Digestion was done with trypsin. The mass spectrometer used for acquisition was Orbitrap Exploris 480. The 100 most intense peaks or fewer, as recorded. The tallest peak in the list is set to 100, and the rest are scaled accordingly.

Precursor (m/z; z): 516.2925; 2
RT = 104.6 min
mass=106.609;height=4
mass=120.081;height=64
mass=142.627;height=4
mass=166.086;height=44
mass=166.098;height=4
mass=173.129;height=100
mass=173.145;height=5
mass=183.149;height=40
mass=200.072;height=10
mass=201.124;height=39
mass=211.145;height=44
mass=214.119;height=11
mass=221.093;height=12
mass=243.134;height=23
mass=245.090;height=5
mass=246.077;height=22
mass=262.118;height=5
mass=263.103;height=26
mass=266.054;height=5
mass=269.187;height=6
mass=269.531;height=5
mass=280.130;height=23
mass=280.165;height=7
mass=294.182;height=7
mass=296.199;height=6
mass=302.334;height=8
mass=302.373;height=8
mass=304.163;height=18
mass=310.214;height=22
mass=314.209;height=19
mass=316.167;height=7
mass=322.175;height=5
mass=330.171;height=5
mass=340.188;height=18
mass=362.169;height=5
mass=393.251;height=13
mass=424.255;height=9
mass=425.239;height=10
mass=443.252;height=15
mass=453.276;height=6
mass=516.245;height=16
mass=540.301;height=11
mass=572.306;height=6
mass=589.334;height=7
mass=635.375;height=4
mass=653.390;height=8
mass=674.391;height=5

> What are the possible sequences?
SIIEPIVNF [99%]

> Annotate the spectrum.
166.086 [y1+] | 280.130 [y2+] | 589.334 [y5+] | 201.124 [b2+] | 314.209 [b3+] | 443.252 [b4+] | 540.301 [b5+] | 653.390 [b6+] | 262.118 [y2-H2O+] | 263.103 [y2-NH3+] | 362.169 [y3-NH3+] | 572.306 [y5-NH3+] | 296.199 [b3-H2O+] | 425.239 [b4-H2O+] | 635.375 [b6-H2O+] | 173.129 [a2+] | 183.149 [internal PI-CO] | 211.145 [internal PI] | 214.119 [internal VN] | 243.134 [internal IE] | 310.214 [internal PIV] | 322.175 [internal IEP-H2O] | 340.188 [internal IEP] | 424.255 [internal PIVN] | 453.276 [internal IIEP] | 120.081 [Imm-F]

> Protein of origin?
Rotenone-insensitive NADH-ubiquinone oxidoreductase, mitochondrial (NDI1, P32340), residues 106 to 114.

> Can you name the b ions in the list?
b2, b3, b4, b5 and b6.

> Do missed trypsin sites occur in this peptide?
No, none.

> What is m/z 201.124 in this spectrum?
The ion at m/z 201.124 is b2+, corresponding to the first 2 residues (SI), charge 1+.